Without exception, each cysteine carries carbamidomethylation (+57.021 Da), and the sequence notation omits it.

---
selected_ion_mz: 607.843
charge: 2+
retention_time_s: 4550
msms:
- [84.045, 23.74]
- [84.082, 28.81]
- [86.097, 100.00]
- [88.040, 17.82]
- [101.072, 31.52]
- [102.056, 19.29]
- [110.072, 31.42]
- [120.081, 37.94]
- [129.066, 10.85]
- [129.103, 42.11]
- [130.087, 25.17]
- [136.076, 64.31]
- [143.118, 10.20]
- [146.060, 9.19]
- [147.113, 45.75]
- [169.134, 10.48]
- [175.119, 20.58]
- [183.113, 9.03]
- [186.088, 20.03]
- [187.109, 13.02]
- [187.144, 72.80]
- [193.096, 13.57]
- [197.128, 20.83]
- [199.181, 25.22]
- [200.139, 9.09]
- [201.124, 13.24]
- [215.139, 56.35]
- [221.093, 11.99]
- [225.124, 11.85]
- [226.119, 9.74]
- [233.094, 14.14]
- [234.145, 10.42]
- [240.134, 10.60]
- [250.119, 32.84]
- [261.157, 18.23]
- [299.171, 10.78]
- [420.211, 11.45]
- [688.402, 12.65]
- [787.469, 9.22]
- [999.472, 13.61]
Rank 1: EIGQVSGLAVNK [highly likely]
Formula: C52H91N15O18
Monoisotopic mass: 1213.6667 Da
Backbone bonds with an ion: 4 of 11
Taxon: Caenorhabditis elegans
Fragment matches: 84.045 is immonium E-H2O, 84.082 is immonium K-NH3, 86.097 is immonium L/I, 101.072 is immonium Q, 102.056 is a1, 129.103 is y1-H2O, 130.087 is y1-NH3, 147.113 is y1, 215.139 is a2, 225.124 is b2-H2O, 261.157 is y2, 299.171 is int IGQ, 688.402 is y7, 787.469 is y8

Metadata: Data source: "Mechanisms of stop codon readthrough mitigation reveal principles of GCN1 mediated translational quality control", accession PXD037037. Species in the dataset: Caenorhabditis elegans and Homo sapiens. Protease for the digest: trypsin. The instrument in this experiment was Q Exactive HF; ions were fragmented by HCD.